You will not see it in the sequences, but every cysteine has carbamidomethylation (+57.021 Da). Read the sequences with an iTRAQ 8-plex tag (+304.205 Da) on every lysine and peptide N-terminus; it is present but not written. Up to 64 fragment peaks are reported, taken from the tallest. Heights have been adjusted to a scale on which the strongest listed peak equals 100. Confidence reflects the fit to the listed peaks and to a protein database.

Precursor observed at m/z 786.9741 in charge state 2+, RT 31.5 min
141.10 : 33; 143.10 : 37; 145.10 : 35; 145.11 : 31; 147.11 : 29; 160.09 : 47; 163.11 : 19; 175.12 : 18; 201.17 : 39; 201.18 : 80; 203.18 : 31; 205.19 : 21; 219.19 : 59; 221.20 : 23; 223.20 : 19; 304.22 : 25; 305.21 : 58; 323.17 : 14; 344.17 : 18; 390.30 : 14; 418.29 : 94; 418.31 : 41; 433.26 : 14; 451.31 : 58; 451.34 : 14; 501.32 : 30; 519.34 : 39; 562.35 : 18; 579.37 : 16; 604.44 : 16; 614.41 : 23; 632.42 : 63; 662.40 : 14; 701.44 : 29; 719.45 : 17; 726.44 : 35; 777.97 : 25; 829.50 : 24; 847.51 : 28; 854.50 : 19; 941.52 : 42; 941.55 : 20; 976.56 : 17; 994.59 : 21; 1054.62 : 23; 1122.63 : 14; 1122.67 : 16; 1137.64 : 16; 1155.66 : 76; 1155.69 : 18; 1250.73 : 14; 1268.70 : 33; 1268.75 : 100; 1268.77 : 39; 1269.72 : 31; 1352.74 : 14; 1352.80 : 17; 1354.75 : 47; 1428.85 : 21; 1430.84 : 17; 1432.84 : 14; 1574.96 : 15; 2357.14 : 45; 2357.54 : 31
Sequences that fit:
#1 LTLSQFQK (99%)
Modifications: only the fixed ones | Mass error: -10.2 ppm | Share of listed intensity explained: 40% | Backbone bonds with an ion: 7 of 7 | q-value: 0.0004 | Organism: Mus musculus | Observed mass: 1571.934 Da | Residues whose order the peaks leave open: none
Fragment assignments: 418.29 is b1; 1155.66 is y7; 632.42 is b3; 305.21 is tag ion; 451.31 is y1; 519.34 is b2; 726.44 is y3; 501.32 is b2-H2O; 701.44 is b4-H2O; 847.51 is b5; 777.97 is prec-H2O++; 829.50 is b5-H2O; 614.41 is b3-H2O; 1054.62 is y6; 994.59 is b6; 941.55 is y5; 854.50 is y4; 562.35 is y2-NH3; 719.45 is b4; 976.56 is b6-H2O; 579.37 is y2; 1137.64 is y7-H2O; 604.44 is a3; 390.30 is a1; 1122.63 is b7

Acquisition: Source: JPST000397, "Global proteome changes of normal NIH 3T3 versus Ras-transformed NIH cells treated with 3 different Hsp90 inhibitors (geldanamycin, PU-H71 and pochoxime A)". Origin (species): Mus musculus. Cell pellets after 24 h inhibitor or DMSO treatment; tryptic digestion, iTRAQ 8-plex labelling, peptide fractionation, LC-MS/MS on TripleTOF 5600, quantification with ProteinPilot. For digestion, trypsin was used. MS used: TripleTOF 5600.